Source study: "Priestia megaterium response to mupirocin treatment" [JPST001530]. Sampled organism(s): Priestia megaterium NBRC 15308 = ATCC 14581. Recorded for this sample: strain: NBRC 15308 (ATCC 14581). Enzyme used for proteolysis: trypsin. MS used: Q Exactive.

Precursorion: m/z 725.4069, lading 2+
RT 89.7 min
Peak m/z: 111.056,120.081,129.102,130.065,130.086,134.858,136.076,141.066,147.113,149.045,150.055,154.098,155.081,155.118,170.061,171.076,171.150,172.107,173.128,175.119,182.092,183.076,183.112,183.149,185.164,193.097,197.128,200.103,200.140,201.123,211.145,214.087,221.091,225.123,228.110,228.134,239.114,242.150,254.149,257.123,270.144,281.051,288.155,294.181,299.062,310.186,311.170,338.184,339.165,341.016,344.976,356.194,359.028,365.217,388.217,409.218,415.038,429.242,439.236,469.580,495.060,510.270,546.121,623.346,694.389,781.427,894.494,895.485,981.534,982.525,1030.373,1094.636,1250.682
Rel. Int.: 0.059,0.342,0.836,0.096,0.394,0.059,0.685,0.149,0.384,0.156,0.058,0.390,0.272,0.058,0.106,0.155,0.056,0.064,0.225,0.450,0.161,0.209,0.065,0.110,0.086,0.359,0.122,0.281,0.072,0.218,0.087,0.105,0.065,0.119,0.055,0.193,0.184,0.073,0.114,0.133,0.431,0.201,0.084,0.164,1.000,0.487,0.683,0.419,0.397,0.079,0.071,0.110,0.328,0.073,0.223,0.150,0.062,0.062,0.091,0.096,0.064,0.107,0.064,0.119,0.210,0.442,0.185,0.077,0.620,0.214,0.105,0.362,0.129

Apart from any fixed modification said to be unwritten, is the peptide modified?
No modification to report.

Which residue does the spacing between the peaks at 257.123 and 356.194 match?
gap=99.071; residue=valine (V); residue mass=99.068

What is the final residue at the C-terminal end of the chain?
Arginine, written R.

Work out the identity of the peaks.
136.076	imm(Y)
981.534	y9
175.119	y1
781.427	y7
270.144	int SLS-H2O
338.184	y2
339.165	b4-NH3
1094.636	y10
200.103	b2
694.389	y6
183.076	b2-NH3
228.134	int AGV
894.494	y8
239.114	b3-H2O
182.092	b2-H2O
409.218	y3
257.123	b3
623.346	y5
356.194	b4
510.270	y4
439.236	y8-NH3++
288.155	int SLS
172.107	a2

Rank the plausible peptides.
QAGVLSLSALTAYR (almost certain)

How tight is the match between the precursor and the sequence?
The m/z should be 725.4066 in theory, so the error is +0.4 ppm.